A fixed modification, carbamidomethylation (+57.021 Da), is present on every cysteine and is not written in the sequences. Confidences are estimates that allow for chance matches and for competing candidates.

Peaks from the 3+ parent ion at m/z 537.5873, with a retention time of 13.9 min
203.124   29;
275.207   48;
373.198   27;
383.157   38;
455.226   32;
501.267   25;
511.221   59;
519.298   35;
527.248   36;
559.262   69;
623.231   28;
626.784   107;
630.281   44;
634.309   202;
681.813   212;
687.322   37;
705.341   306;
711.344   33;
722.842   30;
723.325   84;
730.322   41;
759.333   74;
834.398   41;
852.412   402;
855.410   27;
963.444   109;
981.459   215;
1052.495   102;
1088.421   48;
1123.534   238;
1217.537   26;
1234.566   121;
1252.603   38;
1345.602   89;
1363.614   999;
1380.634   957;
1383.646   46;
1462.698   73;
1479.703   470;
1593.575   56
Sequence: MVQEAAEFADEDKK (0.99)
Mods: none; Explained intensity: 86%; Bonds covered: 10 of 13; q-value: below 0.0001; Residues the ladder does not order: D10-D12
Annotated peaks: {"y12-NH3": 1363.614, "y12": 1380.634, "y13": 1479.703, "y7": 852.412, "y6": 705.341, "y10": 1123.534, "y8": 981.459, "y12-H2O^2": 681.813, "y5": 634.309, "y11-H2O": 1234.566, "y8-H2O": 963.444, "y11^2": 626.784, "y9": 1052.495, "b7": 759.333, "y13-NH3": 1462.698, "b5": 559.262, "y2": 275.207, "y7-H2O": 834.398, "y6-H2O": 687.322, "a2": 203.124, "y4-H2O": 501.267}

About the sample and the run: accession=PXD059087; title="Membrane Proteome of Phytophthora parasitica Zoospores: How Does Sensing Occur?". Taxon: Phytophthora nicotianae. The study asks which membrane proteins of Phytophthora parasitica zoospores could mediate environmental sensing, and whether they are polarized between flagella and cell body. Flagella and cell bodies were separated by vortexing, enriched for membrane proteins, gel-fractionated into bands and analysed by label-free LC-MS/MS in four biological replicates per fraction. Recorded for this sample: material: zoospore flagella membrane fraction; time: zoospore stage; medium: V8 liquid medium, then 2% water agar for 7 days, zoospores released in water; extract: membrane-enriched (Mem-PER), SDS-PAGE gel band in-gel tryptic digest. Proteins were cut into peptides with trypsin. MS instrument: timsTOF Pro.